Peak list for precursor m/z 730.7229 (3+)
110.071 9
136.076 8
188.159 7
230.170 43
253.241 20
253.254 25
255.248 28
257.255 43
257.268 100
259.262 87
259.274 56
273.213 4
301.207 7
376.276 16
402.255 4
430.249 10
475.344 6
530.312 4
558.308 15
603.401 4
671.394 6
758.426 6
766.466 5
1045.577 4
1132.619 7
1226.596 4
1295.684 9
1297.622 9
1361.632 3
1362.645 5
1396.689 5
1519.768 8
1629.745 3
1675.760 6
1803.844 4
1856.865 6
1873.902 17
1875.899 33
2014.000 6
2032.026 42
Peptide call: no reliable match
Precursor neutral mass: 2189.147 Da

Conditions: Taxon: Mytilus galloprovincialis. Sample conditions: material: oocytes; multiplexed conditions: seawater control, DMSO 1.5 M, ethylene glycol 1.5 M, each cryoprotectant with flash freezing or monitored slow freezing; fraction: 5. The proteins were cleaved with trypsin. Spectra from LTQ Orbitrap Elite.